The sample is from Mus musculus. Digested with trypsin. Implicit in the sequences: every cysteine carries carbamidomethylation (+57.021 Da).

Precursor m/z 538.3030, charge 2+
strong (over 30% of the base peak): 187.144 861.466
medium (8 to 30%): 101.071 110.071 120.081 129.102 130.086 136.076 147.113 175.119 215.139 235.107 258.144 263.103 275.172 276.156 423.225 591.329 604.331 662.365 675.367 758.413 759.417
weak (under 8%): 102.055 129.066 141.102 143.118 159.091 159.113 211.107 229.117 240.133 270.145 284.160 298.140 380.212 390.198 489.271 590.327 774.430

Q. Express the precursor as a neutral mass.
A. A neutral mass of 1074.591 Da follows from (m/z − 1.00728) × 2.

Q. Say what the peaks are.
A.
y1 +K 147.113
y3 +GA 275.172
y4 +D 390.198
y6 +TL 604.331
y7 +A 675.367
y8 +V 774.430
y9 +S 861.466
b2 +TI 215.139
y1-H2O 129.102
y1-NH3 130.086
y3-NH3 258.144
b3-H2O 284.160
a2 187.144
int GA-CO 101.071
int GA 129.066
int LD 229.117

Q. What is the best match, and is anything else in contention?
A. TISVATLDGAK, 99%